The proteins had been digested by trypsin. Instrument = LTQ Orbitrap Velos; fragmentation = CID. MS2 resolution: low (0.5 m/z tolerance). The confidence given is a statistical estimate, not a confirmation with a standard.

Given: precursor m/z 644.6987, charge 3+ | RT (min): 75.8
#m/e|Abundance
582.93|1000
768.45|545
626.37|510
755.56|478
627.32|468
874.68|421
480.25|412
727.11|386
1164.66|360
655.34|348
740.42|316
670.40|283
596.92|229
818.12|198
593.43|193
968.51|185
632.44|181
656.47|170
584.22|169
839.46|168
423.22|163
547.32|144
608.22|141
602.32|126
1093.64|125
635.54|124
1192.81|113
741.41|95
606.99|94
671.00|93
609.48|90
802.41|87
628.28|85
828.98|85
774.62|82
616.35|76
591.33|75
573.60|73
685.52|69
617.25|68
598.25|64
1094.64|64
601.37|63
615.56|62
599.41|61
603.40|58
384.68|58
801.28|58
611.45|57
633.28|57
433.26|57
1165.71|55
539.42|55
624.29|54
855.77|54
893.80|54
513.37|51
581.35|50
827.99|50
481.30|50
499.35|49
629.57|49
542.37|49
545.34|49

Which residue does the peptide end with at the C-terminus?
That is lysine (K).

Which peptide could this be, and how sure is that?
* LAISGAAALPVEVFLGFEK - 99%

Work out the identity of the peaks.
423.22	y3
480.25	y4
593.43	y5
740.42	y6
839.46	y7
968.51	y8
1164.66	y10
582.93	y10++
774.62	y15++
818.12	y16++
874.68	y17++
513.37	b6
584.22	b7
655.34	b8
768.45	b9
384.68	b9++
433.26	b10++
1093.64	b12
547.32	b12++
1192.81	b13
596.92	b13++
670.40	b14++
727.11	b15++
755.56	b16++
828.98	b17++
481.30	y4 isotope
656.47	b8 isotope
741.41	y6 isotope
1094.64	b12 isotope
1165.71	y10 isotope